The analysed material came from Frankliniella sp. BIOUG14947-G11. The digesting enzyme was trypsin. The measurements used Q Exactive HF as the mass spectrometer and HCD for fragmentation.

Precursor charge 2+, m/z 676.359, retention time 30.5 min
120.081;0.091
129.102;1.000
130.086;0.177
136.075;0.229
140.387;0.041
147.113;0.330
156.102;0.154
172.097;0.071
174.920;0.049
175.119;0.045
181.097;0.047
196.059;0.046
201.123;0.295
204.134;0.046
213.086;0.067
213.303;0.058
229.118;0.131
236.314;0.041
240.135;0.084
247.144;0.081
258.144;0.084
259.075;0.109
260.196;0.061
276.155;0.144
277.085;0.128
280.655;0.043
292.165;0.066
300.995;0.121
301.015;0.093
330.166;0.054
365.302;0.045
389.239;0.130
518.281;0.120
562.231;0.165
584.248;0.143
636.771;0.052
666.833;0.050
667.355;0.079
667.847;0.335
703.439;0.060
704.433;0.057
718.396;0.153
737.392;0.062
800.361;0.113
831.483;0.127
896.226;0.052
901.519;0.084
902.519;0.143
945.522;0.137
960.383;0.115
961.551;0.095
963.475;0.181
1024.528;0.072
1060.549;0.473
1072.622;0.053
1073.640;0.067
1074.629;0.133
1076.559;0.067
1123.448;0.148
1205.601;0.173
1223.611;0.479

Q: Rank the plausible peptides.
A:
#1 KYDNLK[+72.0211]ELEK | 90%

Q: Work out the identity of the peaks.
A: 147.113 y1 | 276.155 y2 | 389.239 y3 | 518.281 y4 | 718.396 y5 | 831.483 y6 | 945.522 y7 | 1060.549 y8 | 1223.611 y9 | 292.165 b2 | 963.475 b7 | 1076.559 b8 | 1205.601 b9 | 129.102 y1-H2O | 130.086 y1-NH3 | 258.144 y2-H2O | 667.355 parent-H2O^2+ | 667.847 parent-NH3^2+ | 330.166 int K[+72.0211]E | 136.075 imm(Y)

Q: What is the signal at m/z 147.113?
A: The signal at m/z 147.113 is annotated y1: the last residue (K), charge 1+.

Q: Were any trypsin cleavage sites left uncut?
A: 1 (after K1).

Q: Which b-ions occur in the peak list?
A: b2, b7, b8 and b9.